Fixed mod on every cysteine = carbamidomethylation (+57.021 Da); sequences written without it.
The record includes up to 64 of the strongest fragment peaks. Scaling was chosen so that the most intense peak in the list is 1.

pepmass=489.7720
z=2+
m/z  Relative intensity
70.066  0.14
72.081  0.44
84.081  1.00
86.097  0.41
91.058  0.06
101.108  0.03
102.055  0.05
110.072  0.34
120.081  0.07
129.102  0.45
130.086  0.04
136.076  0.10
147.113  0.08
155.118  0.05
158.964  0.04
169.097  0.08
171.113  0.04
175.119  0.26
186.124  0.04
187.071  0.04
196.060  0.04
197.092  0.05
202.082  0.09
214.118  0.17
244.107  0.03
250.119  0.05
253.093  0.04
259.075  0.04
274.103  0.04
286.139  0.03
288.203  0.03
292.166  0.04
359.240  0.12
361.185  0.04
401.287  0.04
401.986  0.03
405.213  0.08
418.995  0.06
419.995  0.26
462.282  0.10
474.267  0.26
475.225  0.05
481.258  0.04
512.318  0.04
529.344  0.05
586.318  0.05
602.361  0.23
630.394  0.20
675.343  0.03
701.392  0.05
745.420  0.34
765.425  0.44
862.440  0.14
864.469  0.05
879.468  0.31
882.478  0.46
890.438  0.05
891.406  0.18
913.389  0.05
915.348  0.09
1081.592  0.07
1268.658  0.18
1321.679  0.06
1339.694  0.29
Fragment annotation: {"y1 +R": 175.119, "y2 +L": 288.203, "y3 +A": 359.240, "y4 +D": 474.267, "y5 +K": 602.361, "y6 +Y": 765.425, "y7 +N": 879.468, "b2 +VN": 214.118, "y7-NH3": 862.440, "b2-NH3": 197.092, "a2": 186.124, "prec-NH3++": 481.258, "imm V": 72.081, "imm K-NH3": 84.081, "imm L/I": 86.097, "imm K": 101.108, "imm Y": 136.076}
Interpretation: VNYKDALR (99%)
Modifications: none
Theoretical neutral mass: 977.5294 Da
Precursor error: +0.0 ppm
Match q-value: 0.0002
From protein: CARDB domain-containing protein (NCAV_1626, A0A2K5AT44)
Position in protein: 515-522
Taxon: Candidatus Nitrosocaldus
Observed mass: 977.529 Da
Order not shown by the fragments: none

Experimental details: Taxonomy: Candidatus Nitrosocaldus cavascurensis. Enzyme used for proteolysis: trypsin. Source instrument: Q Exactive HF. The peak lists were processed by MaxQuant, which moves fragments of known charge to their 1+ m/z.